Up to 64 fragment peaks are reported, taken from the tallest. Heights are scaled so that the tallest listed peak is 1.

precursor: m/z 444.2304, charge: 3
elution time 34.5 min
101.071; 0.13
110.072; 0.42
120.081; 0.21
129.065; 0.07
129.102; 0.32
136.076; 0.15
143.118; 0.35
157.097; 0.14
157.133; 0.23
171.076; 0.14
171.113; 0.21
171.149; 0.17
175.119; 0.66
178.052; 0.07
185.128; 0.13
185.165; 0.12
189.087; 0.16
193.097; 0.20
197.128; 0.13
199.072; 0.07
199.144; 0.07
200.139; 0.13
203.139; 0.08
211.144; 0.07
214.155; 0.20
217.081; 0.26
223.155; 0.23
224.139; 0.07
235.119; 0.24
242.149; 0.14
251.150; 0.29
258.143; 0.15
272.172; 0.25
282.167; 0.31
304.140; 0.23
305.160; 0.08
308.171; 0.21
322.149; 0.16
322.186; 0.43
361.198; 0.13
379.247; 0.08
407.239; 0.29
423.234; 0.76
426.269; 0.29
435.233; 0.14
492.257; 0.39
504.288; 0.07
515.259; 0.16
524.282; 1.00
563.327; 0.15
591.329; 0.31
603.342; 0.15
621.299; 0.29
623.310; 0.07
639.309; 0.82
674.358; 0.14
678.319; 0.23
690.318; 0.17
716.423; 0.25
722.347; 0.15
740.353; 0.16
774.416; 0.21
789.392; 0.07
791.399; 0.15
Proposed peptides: {"SPHIGVTDTTFR": "99%"}
Modified residues: none | Monoisotopic mass: 1329.6677 Da | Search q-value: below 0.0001 | Neutral mass: 1329.669 Da
Assigned peaks: 110.072: imm H, 120.081: imm F, 143.118: internal IG-CO, 157.097: a2, 171.113: internal IG, 175.119: y1, 189.087: internal TD-CO, 199.072: internal TD-H2O, 217.081: internal TD, 223.155: internal HI-CO, 235.119: internal PH, 251.150: internal HI, 258.143: internal GVT, 304.140: b3-H2O, 305.160: y2-NH3, 308.171: internal HIG, 322.149: b3, 322.186: y2, 407.239: a4, 423.234: y3, 435.233: b4, 492.257: b5, 524.282: y4, 563.327: a6, 591.329: b6, 621.299: y5-H2O, 639.309: y5, 674.358: b7-H2O, 722.347: y6-H2O, 740.353: y6, 789.392: b8-H2O

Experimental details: Organism: Amycolatopsis mediterranei S699. Proteome profiling compares wild type Amycolatopsis mediterranei S699 with the mutant DCO#34, which produces 24-desmethylrifamycin B, at 42 h and 96 h of growth to study how rifamycin and its analog are made. A strain that does not produce the analog serves as negative control. Digestion: trypsin. The experiment used Q Exactive as its mass spectrometer.